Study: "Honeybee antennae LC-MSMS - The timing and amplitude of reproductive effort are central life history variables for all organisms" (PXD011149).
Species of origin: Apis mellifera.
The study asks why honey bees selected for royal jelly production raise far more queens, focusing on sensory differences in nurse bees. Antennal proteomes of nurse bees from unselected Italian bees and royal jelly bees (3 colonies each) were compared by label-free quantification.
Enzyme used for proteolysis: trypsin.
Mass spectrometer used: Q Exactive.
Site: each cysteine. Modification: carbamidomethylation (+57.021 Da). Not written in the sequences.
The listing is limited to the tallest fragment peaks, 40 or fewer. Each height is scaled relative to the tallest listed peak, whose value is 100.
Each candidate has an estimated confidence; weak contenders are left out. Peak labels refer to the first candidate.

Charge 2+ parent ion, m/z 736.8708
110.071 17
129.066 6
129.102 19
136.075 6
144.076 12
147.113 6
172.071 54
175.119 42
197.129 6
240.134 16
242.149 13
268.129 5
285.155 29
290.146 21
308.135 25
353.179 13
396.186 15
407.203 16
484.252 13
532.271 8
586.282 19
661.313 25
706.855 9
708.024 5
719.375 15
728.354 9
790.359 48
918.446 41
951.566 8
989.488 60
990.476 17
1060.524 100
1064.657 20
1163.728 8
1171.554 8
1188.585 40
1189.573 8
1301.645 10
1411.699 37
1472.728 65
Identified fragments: 175.119 = y1+, 290.146 = y2+, 532.271 = y4+, 661.313 = y5+, 790.359 = y6+, 918.446 = y7+, 989.488 = y8+, 1060.524 = y9+, 1188.585 = y10+, 172.071 = b1+, 285.155 = b2+, 484.252 = b4+, 1171.554 = y10-NH3+, 586.282 = y10-NH3++, 268.129 = b2-NH3+, 396.186 = b3-NH3+, 144.076 = a1+, 728.354 = precursor-NH3++, 1472.728 = precursor+, 242.149 = int(LQ)
Proposed sequence: (carb)-QLQAAKEELEDR
Assignment confidence: 0.80
Other candidates: none in contention